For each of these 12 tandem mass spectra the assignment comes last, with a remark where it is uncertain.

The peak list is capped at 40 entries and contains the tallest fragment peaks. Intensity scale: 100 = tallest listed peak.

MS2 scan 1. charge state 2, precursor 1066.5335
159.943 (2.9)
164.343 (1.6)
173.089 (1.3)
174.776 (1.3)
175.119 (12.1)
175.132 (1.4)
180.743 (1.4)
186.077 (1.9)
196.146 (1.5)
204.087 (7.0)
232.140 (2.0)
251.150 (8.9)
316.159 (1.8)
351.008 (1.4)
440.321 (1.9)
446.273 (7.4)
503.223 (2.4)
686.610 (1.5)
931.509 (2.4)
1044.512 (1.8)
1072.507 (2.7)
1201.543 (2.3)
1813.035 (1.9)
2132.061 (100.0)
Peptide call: LHTEAQIQEEGTVVELTGR and a sodium ion in place of a proton (+21.982 Da), position not fixed by the fragments (confidence 40%)
Ion assignments: y1 at 175.119, y2 at 232.140, b2 at 251.150, y3-NH3 at 316.159, y4 at 446.273, b4 at 503.223, y9 at 931.509, a9 at 1044.512, b9 at 1072.507, b10 at 1201.543, parent at 2132.061

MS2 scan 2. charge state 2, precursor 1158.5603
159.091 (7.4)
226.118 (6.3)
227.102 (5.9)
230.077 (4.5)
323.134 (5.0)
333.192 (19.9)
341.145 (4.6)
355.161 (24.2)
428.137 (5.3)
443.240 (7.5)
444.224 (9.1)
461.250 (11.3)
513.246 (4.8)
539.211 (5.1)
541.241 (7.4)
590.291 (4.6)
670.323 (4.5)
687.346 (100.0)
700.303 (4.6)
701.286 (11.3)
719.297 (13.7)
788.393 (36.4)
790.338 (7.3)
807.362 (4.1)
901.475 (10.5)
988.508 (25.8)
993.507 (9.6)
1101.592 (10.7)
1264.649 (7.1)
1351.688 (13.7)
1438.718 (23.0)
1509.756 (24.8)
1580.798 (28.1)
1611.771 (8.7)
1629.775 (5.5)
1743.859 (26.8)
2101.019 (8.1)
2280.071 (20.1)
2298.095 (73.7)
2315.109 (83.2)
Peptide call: QSN[Deamidated]NKYAASSYLSLTPEQWK (confidence 85%); or QSNN[Deamidated]KYAASSYLSLTPEQWK (confidence 10%)
Localization is not certain.
Ion assignments for the first candidate: immonium W at 159.091, int(PE) at 227.102, int(N[Deamidated]N) at 230.077, y2 at 333.192, int(PEQ) at 355.161, b4-NH3 at 428.137, y3-H2O at 443.240, y3-NH3 at 444.224, y3 at 461.250, int(PEQW) at 541.241, y4 at 590.291, y5-NH3 at 670.323, y5 at 687.346, b6-NH3 at 719.297, y6 at 788.393, b7-NH3 at 790.338, b7 at 807.362, y7 at 901.475, y8 at 988.508, y17++ at 993.507, y9 at 1101.592, y10 at 1264.649, y11 at 1351.688, y12 at 1438.718, y13 at 1509.756, y14 at 1580.798, b15-H2O at 1611.771, b15 at 1629.775, y15 at 1743.859, y18 at 2101.019

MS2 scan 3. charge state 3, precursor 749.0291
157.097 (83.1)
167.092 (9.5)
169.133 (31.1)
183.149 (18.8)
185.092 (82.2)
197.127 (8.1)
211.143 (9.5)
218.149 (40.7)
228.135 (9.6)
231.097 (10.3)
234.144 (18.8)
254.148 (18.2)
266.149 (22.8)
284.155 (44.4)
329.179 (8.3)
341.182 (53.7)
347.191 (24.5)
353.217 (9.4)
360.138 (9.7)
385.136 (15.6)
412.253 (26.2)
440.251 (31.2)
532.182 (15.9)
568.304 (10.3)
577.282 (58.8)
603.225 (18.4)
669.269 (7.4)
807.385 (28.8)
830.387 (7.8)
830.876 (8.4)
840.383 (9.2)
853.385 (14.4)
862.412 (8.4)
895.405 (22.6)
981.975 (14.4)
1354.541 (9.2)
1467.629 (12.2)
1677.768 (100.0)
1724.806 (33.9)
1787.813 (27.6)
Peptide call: SPVGVQPILNEH[Carbamidomethyl]TFC[Carbamidomethyl]AGM[Oxidation]SK (confidence 30%); or SPVGVQPILNE[Carbamidomethyl]HTFC[Carbamidomethyl]AGM[Oxidation]SK (confidence 5%)
Localization is not certain.
Ion assignments for the first candidate: a2 at 157.097, int(PV-CO) at 169.133, int(PI-CO) at 183.149, b2 at 185.092, int(PV) at 197.127, int(PI) at 211.143, int(VQ) at 228.135, y2 at 234.144, int(PVG) at 254.148, b3-H2O at 266.149, b3 at 284.155, b4 at 341.182, int(PVGV) at 353.217, a5 at 412.253, b5 at 440.251, b6 at 568.304, y6 at 669.269, y14-H2O++ at 830.387, y14-NH3++ at 830.876, y8-CH4SO at 853.385, y11 at 1354.541, y12 at 1467.629, y14 at 1677.768, y15-H2O at 1787.813

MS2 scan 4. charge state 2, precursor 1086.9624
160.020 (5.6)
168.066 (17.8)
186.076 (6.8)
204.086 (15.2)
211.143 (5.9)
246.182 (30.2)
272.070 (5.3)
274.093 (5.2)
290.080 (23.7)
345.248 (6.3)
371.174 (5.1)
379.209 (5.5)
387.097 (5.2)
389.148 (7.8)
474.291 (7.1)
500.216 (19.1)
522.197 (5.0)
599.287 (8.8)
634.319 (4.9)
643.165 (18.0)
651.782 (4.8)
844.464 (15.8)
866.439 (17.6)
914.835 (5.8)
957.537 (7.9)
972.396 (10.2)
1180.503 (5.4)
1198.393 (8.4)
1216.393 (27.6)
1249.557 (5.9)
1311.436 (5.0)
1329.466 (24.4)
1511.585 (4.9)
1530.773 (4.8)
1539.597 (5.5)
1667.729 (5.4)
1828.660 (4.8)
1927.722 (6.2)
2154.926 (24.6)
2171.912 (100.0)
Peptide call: EC[Carbamidomethyl]DTDGWTNDIPIC[Carbamidomethyl]EVVK + a sodium ion in place of a proton (+21.982 Da) (site open) (confidence 40%)
Ion assignments: int(IP) at 211.143, y2 at 246.182, b2-H2O at 272.070, b2 at 290.080, y3 at 345.248, int(PIC[Carbamidomethyl]) at 371.174, int(C[Carbamidomethyl]EV) at 389.148, y4 at 474.291, int(PIC[Carbamidomethyl]E) at 500.216, int(PIC[Carbamidomethyl]EV) at 599.287, y5 at 634.319, b5 at 643.165, y7 at 844.464, y8 at 957.537, b10-H2O at 1198.393, b10 at 1216.393, b11-H2O at 1311.436, b11 at 1329.466, y13 at 1530.773, b13 at 1539.597, b15 at 1828.660, b16 at 1927.722

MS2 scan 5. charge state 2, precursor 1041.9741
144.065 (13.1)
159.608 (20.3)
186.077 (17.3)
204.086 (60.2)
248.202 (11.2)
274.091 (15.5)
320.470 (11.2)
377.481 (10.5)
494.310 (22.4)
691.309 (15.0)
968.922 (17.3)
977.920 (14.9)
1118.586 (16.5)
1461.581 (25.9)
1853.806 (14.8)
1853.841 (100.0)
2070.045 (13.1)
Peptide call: TQPNLDNC[Carbamidomethyl]PFHDQPHLK + a sodium ion in place of a proton (+21.982 Da) (site open) (confidence 40%)
Ion assignments: y4 at 494.310, b6 at 691.309, b16++ at 968.922, y9 at 1118.586, b12 at 1461.581, y15 at 1853.841

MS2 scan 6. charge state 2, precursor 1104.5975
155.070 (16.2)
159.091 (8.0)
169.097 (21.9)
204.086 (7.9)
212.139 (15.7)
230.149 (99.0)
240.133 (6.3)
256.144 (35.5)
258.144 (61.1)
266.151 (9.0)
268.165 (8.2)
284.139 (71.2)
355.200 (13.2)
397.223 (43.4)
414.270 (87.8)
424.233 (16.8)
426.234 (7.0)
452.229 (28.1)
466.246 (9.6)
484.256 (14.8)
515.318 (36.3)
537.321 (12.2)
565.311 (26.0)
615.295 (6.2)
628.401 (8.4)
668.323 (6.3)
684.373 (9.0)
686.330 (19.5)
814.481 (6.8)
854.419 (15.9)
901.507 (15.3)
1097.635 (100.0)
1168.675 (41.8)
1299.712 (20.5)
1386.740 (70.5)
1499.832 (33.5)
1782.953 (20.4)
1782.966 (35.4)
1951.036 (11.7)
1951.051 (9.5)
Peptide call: [Carbamidomethyl]-SLPAPWLSMAPVSWITPGLK (confidence 70%)
Ion assignments: immonium W at 159.091, int(PA) at 169.097, a2 at 230.149, b2-H2O at 240.133, int(PW-CO) at 256.144, b2 at 258.144, int(PAP) at 266.151, int(APV) at 268.165, int(PW) at 284.139, b3 at 355.200, int(PWL) at 397.223, y4 at 414.270, b4 at 426.234, int(PAPW) at 452.229, int(PWLS) at 484.256, y5 at 515.318, int(PAPWL) at 565.311, int(PWLSM) at 615.295, y6 at 628.401, int(PVSWIT) at 684.373, int(PWLSMA) at 686.330, y7 at 814.481, y8 at 901.507, y10 at 1097.635, y11 at 1168.675, y12 at 1299.712, y13 at 1386.740, y14 at 1499.832, y16 at 1782.966, y18 at 1951.051

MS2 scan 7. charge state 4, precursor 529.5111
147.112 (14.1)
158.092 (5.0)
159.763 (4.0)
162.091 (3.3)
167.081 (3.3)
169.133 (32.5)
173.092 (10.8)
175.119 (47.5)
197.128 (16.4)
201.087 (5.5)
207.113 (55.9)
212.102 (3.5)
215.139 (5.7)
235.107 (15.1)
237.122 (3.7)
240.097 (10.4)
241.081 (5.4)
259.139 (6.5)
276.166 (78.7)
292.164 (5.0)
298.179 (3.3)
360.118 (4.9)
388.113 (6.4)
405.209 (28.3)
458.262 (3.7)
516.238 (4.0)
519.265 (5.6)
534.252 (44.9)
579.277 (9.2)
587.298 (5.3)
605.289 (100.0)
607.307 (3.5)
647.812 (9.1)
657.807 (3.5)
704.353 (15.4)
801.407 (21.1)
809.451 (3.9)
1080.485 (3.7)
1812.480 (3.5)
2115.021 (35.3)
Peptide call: AYKSELEEQLTPVAEETR with a sodium ion in place of a proton (+21.982 Da) (unlocalised) (confidence 90%)
Species: Homo sapiens
Ion assignments: y1-NH3 at 158.092, int(PV-CO) at 169.133, int(AE-CO) at 173.092, y1 at 175.119, int(PV) at 197.128, int(AE) at 201.087, a2 at 207.113, int(LT) at 215.139, b2 at 235.107, y2-NH3 at 259.139, y2 at 276.166, int(YK) at 292.164, y3 at 405.209, int(KSEL) at 458.262, y4-H2O at 516.238, y4 at 534.252, b5 at 579.277, y5 at 605.289, y11++ at 647.812, b11++ at 657.807, y6 at 704.353, y7 at 801.407, parent at 2115.021

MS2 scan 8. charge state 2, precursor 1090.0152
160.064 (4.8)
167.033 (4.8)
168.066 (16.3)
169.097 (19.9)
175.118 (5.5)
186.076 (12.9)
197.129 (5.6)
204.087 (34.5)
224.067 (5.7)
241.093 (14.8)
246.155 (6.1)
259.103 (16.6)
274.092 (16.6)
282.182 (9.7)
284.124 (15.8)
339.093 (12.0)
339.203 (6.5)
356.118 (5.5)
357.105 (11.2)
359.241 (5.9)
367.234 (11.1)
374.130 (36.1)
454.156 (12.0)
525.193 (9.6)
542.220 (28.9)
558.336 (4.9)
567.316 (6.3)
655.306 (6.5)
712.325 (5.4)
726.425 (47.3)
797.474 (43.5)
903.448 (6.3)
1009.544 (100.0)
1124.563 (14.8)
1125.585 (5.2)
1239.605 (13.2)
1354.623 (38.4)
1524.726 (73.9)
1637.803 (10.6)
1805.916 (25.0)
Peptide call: [Carbamidomethyl]-NSDPALGLDDDPDAPAAQLAR (confidence 65%)
Ion assignments: int(PA) at 169.097, y1 at 175.118, b2-H2O at 241.093, y2 at 246.155, b2 at 259.103, int(PAL) at 282.182, int(DPA) at 284.124, int(PALG) at 339.203, b3-H2O at 356.118, b3-NH3 at 357.105, y3 at 359.241, b3 at 374.130, b4-NH3 at 454.156, b5-NH3 at 525.193, b5 at 542.220, y5 at 558.336, int(PALGLD) at 567.316, b6 at 655.306, b7 at 712.325, y7 at 726.425, y8 at 797.474, y18++ at 903.448, y10 at 1009.544, y11 at 1124.563, y12 at 1239.605, y13 at 1354.623, y15 at 1524.726, y16 at 1637.803, y18 at 1805.916

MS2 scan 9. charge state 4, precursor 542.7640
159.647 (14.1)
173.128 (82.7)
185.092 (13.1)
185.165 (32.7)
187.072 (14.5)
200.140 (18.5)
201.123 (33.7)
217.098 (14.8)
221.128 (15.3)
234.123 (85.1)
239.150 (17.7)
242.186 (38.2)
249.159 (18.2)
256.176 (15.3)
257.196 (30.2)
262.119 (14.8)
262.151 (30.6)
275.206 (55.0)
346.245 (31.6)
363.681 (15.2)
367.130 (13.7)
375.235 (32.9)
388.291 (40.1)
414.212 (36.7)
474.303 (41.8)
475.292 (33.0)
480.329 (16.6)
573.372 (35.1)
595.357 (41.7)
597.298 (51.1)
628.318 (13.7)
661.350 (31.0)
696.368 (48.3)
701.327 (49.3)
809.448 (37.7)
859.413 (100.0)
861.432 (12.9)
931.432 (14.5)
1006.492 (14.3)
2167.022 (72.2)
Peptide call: LYHSEAFTVNFGD[Dehydrated]TEEAKK (confidence 20%); or LYHSEAFTVNFGDTE[Dehydrated]EAKK (confidence 10%); or LYHSEAFTVNFGDT[Dehydrated]EEAKK (confidence 5%)
Localization is not certain.
Ion assignments for the first candidate: a2 at 249.159, y2-H2O at 257.196, y2 at 275.206, y3 at 346.245, b3 at 414.212, y4 at 475.292, b6 at 701.327, y8 at 859.413, b8-H2O at 931.432, y9 at 1006.492

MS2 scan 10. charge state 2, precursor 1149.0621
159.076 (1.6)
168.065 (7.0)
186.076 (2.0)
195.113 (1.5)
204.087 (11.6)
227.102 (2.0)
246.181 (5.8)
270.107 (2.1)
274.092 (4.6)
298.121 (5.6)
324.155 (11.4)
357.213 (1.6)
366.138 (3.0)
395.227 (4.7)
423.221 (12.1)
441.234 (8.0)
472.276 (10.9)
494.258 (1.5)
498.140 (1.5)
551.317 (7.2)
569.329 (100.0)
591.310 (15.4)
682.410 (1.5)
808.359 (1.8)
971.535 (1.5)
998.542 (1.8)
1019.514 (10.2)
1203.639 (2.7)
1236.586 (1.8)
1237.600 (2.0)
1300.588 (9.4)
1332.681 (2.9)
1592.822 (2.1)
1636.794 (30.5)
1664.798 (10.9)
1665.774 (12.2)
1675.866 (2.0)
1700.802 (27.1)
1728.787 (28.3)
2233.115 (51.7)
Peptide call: GTEAAGAM[Oxidation]FLEAIPMSIPPEVK plus a sodium ion in place of a proton (+21.982 Da), site not determined (confidence 40%)
Ion assignments: b2 at 159.076, int(PP) at 195.113, int(PE) at 227.102, y2 at 246.181, b3-H2O at 270.107, int(PPE) at 324.155, y3-H2O at 357.213, int(SIPP) at 395.227, int(PPEV) at 423.221, y4 at 472.276, y5-H2O at 551.317, y5 at 569.329, y6 at 682.410, b13-CH4SO at 1236.586, b13 at 1300.588, y12 at 1332.681, y14 at 1592.822, b17-CH4SO at 1664.798, y15-CH4SO at 1675.866, a17 at 1700.802, b17 at 1728.787

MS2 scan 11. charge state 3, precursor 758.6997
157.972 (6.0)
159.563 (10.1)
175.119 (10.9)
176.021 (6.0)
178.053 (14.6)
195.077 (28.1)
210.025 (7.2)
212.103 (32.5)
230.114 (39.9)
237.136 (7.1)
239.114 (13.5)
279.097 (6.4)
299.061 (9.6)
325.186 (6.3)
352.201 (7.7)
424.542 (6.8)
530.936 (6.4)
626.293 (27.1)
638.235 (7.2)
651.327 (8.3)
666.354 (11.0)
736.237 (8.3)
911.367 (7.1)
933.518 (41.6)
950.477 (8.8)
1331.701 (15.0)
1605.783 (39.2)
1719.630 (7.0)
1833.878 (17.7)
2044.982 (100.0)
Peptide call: TQPNLDNC[Carbamidomethyl]PFHDQPH[Carbamidomethyl]LKR (confidence 15%); or TQPNLDNC[Carbamidomethyl]PFH[Carbamidomethyl]DQPHLKR (confidence 15%); or TQPNLDNC[Carbamidomethyl]PFHDQPHLK[Carbamidomethyl]R (confidence 5%)
Localization is not certain.
Ion assignments for the first candidate: y1 at 175.119, b2-H2O at 212.103, b2 at 230.114, int(PNL) at 325.186, y10++ at 666.354, y10 at 1331.701, y12 at 1605.783, y14 at 1833.878, y16 at 2044.982

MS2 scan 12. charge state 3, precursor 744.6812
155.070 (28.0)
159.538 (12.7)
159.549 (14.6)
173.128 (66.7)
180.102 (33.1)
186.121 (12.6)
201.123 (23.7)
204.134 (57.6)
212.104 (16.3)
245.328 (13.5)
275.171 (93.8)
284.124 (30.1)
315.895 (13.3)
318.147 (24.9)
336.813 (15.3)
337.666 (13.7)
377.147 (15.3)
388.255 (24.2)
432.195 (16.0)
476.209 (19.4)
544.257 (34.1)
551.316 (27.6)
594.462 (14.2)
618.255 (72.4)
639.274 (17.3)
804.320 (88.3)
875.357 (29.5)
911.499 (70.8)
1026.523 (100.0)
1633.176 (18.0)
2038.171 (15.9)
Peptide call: [Carbamidomethyl]-IM[Oxidation]NGEADAMSLDGGFVYIAGK (confidence 90%)
Species: Homo sapiens
Ion assignments: int(SL-CO) at 173.128, int(SL) at 201.123, y2 at 204.134, y3 at 275.171, b2 at 318.147, int(DGGF) at 377.147, y4 at 388.255, b3 at 432.195, y5 at 551.316, b5 at 618.255, b7 at 804.320, b8 at 875.357, y9 at 911.499, y10 at 1026.523

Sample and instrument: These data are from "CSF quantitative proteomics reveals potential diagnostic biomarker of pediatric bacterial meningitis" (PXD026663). Sample species: Homo sapiens. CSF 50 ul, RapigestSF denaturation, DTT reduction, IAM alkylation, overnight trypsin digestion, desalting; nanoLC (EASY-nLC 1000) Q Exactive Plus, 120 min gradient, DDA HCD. Protein cleavage by trypsin. The peak lists were processed by MaxQuant, which moves fragments of known charge to their 1+ m/z.